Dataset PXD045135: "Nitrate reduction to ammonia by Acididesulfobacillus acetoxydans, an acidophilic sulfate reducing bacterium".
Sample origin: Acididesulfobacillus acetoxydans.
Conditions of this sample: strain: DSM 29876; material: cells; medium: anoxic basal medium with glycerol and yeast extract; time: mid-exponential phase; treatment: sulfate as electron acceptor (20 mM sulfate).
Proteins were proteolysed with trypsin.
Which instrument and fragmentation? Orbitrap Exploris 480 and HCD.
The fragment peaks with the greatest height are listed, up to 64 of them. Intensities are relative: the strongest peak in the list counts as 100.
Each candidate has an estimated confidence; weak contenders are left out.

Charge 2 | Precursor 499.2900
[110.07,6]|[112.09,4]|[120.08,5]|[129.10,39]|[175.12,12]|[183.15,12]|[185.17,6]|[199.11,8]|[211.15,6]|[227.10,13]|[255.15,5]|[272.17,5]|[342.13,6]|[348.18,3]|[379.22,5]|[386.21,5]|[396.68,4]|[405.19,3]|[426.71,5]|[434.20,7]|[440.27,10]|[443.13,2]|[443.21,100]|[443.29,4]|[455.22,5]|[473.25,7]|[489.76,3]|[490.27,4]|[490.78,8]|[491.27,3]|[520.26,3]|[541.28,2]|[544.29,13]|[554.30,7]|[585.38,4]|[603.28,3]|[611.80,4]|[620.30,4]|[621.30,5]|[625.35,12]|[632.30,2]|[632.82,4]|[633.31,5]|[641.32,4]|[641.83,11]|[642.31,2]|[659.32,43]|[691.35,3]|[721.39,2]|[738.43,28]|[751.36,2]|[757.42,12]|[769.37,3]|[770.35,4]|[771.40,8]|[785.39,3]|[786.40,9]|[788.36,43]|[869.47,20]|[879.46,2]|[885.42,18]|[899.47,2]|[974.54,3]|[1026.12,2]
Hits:
- KMLANPAPR (prob. 99%)
Mods: none; Elemental formula: C43H76N14O11S; Share of listed intensity explained: 20%; Bonds covered: 7 of 8; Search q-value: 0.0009; Termini: one end was not made by the enzyme; Residues the ladder does not order: P6-A7
Peak assignments:
112.09,immonium R-NH3
175.12,y1
255.15,y2-NH3
272.17,y2
440.27,y4
490.27,p-H2O++
490.78,p-NH3++
541.28,b5-NH3
554.30,y5
625.35,y6
738.43,y7
869.47,y8